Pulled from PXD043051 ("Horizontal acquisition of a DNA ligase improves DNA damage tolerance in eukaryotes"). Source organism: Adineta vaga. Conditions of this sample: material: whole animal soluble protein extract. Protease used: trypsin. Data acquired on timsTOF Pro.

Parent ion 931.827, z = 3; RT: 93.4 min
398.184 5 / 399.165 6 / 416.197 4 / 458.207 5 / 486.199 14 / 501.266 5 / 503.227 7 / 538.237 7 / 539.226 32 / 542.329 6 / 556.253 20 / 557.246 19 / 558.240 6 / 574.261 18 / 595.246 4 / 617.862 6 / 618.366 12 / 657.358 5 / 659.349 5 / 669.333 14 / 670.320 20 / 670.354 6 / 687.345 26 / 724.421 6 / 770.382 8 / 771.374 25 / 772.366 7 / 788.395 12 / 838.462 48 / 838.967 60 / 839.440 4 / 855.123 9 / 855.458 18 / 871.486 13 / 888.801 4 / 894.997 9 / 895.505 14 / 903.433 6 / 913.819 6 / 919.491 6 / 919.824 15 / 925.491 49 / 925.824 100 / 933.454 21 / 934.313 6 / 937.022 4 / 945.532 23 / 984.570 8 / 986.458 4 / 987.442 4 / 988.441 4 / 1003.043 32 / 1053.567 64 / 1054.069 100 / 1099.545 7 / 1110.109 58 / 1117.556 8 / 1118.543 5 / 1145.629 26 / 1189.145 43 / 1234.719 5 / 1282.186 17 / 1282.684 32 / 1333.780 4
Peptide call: LTW(ox)SALTDTLPMNVHLLTLDQLGPK (0.90)
Modifications: oxidation on W3 | Chemical formula: C126H205N31O38S | Bonds covered: 15 of 24
Fragment assignments:
398.184 5 = ? / 399.165 6 = ? / 416.197 4 = ? / 458.207 5 = ? / 486.199 14 = ? / 501.266 5 = ? / 503.227 7 = ? / 538.237 7 = ? / 539.226 32 = ? / 542.329 6 = y5 / 556.253 20 = ? / 557.246 19 = ? / 558.240 6 = ? / 574.261 18 = ? / 595.246 4 = ? / 617.862 6 = y11²⁺ / 618.366 12 = ? / 657.358 5 = y6 / 659.349 5 = ? / 669.333 14 = ? / 670.320 20 = ? / 670.354 6 = b6-H2O / 687.345 26 = ? / 724.421 6 = y13²⁺ / 770.382 8 = ? / 771.374 25 = ? / 772.366 7 = ? / 788.395 12 = ? / 838.462 48 = y15²⁺ / 838.967 60 = y15²⁺ iso1 / 839.440 4 = ? / 855.123 9 = ? / 855.458 18 = ? / 871.486 13 = y8 / 888.801 4 = ? / 894.997 9 = y16²⁺ / 895.505 14 = y16²⁺ iso1 / 903.433 6 = ? / 913.819 6 = ? / 919.491 6 = ? / 919.824 15 = ? / 925.491 49 = ? / 925.824 100 = precursor-H2O³⁺ / 933.454 21 = ? / 934.313 6 = ? / 937.022 4 = y17-NH3²⁺ / 945.532 23 = y17²⁺ / 984.570 8 = y9 / 986.458 4 = ? / 987.442 4 = ? / 988.441 4 = ? / 1003.043 32 = y18²⁺ / 1053.567 64 = y19²⁺ / 1054.069 100 = y19²⁺ iso1 / 1099.545 7 = ? / 1110.109 58 = y20²⁺ / 1117.556 8 = ? / 1118.543 5 = ? / 1145.629 26 = y21²⁺ / 1189.145 43 = y22²⁺ / 1234.719 5 = y11 / 1282.186 17 = ? / 1282.684 32 = ? / 1333.780 4 = y12